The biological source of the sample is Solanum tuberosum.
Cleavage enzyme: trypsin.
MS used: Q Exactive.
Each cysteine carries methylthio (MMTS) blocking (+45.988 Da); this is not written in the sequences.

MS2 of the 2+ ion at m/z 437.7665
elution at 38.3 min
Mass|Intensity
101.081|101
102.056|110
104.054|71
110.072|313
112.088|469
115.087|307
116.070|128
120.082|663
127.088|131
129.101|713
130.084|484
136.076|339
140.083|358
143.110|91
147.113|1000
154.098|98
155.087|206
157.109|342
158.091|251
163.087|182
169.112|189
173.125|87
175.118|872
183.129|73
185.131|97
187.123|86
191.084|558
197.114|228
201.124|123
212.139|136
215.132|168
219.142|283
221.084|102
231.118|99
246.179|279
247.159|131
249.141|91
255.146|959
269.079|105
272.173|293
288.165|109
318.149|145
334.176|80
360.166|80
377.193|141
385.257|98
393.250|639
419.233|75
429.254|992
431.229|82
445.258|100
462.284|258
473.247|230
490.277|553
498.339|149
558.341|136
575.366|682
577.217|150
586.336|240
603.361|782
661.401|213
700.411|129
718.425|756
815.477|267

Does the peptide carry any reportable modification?
No modifications to list.

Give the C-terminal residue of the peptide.
Arginine [R].

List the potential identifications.
RGYLLPR 0.99

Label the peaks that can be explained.
112.09 → imm R-NH3
136.08 → imm Y
157.11 → y1-H2O
158.09 → y1-NH3
175.12 → y1
255.15 → y2-NH3
272.17 → y2
334.18 → internal GYL
360.17 → b3-NH3
377.19 → b3
385.26 → y3
429.25 → prec-NH3++
462.28 → a4
473.25 → b4-NH3
490.28 → b4
498.34 → y4
575.37 → a5
586.34 → b5-NH3
603.36 → b5
661.40 → y5
700.41 → b6
718.43 → y6

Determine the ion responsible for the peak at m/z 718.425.
The ion observed at m/z 718.425 is y6. It represents the last 6 residues (GYLLPR), charge 1+.